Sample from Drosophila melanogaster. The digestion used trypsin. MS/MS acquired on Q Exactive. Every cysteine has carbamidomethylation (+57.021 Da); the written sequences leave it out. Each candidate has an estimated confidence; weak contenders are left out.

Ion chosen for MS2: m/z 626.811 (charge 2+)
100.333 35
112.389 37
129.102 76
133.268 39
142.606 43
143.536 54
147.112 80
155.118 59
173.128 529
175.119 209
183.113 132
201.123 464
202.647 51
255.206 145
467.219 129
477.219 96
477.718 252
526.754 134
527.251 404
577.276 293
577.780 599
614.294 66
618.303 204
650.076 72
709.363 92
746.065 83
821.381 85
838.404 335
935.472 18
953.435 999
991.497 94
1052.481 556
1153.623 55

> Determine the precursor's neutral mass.
Computed: 1251.607 Da. Method: (m/z − 1.00728) × 2.

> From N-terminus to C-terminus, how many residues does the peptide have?
10 residues long.

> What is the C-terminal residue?
R = arginine.

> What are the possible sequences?
VTVDENKYER
Est. probability: 0.99

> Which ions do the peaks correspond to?
175.119 y1, 467.219 y3, 709.363 y5, 838.404 y6, 953.435 y7, 477.219 y7^2, 526.754 y8^2, 577.276 y9^2, 201.123 b2, 821.381 y6-NH3, 183.113 b2-H2O, 173.128 a2, 618.303 prec-NH3^2

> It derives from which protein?
Male fertility factor kl3 (kl-3, A8Y5B7), residues 1066 to 1075.